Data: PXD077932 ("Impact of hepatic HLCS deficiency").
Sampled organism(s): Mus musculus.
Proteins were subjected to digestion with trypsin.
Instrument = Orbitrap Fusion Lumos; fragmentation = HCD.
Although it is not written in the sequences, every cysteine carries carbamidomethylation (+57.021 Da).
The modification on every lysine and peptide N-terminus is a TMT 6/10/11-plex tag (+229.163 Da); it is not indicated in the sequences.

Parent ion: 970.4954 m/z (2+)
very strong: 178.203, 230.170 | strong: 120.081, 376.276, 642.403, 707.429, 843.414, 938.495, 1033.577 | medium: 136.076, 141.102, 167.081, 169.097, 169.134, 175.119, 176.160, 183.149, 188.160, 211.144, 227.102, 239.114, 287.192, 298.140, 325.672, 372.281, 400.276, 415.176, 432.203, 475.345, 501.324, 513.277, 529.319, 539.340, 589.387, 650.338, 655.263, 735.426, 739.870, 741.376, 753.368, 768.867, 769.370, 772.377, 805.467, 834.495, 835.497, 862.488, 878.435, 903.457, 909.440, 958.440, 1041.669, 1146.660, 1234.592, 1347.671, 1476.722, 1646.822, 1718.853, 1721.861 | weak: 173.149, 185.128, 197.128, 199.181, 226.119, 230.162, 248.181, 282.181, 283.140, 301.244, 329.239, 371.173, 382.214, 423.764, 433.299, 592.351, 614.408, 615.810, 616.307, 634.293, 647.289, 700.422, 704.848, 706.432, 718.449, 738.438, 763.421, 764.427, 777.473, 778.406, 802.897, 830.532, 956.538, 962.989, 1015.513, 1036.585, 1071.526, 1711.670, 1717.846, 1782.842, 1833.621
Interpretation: GLELYLDLM(+15.99)SQPCR
Confidence in the match: firm
Modified residues: oxidation on M9
Monoisotopic mass: 1938.9746 Da
Mass error: +0.8 ppm
Matched intensity: 35%
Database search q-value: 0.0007
Protein match: Glutathione S-transferase theta-3 (Gstt3, Q99L20)
Residues: 2-15
Measured neutral mass: 1938.976 Da
Order not fixed by the main ion series: L6-D7, S10-Q11, P12-C13
Explained peaks: 230.170 intact tag, 938.495 p-CH4SO(2+), 843.414 y7-CH4SO, 1033.577 b7, 642.403 b4, 136.076 immonium Y, 805.467 b5, 529.319 b3, 415.176 y3-NH3, 175.119 y1, 1234.592 y10-CH4SO, 400.276 b2, 287.192 b1, 1347.671 y11-CH4SO, 372.281 a2, 1146.660 b8, 1476.722 y12-CH4SO, 958.440 y8-CH4SO, 432.203 y3, 501.324 a3, 777.473 a5, 1071.526 y9-CH4SO, 614.408 a4, 647.289 y5